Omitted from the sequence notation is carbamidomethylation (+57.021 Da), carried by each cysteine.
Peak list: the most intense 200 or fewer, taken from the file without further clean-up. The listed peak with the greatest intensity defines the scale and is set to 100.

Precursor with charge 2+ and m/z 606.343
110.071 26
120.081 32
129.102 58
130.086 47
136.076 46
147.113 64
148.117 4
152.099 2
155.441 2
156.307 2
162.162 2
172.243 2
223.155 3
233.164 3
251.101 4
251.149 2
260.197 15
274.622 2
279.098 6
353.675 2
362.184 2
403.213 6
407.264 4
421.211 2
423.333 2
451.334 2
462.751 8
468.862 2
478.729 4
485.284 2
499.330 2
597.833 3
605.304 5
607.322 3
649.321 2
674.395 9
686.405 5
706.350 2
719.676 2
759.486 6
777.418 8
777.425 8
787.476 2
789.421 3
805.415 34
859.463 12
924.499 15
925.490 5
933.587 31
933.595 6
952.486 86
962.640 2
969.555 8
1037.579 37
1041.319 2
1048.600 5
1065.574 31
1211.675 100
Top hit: YDGLRTVFIK (99%)
Chemical formula: C57H90N14O15
Matched intensity: 79%
Bonds covered: 6 of 9
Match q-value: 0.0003
Species: Danio rerio
Neutral mass: 1210.671 Da
Interpreted peaks: parent+ 1211.675, b(8)+ 952.486, y(1)+ 147.113, y(1)-H2O+ 129.102, y(1)-NH3+ 130.086, imm(Y) 136.076, a(9)+ 1037.579, b(7)+ 805.415, imm(F) 120.081, y(8)+ 933.587, b(9)+ 1065.574, y(2)+ 260.197, a(7)+ 777.425, b(2)+ 279.098, b(7)++ 403.213, y(9)+ 1048.600, a(2)+ 251.101, y(3)+ 407.264, y(1)+ iso1 148.117, parent-NH3++ 597.833, b(6)++ 353.675, b(6)+ 706.350

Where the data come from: This sample is of Danio rerio origin. Sample conditions: material: larval heads. Digestion enzyme: trypsin. Instrument of acquisition: Q Exactive. Processing: isotope clusters collapsed and converted to charge 1; other peaks left as measured.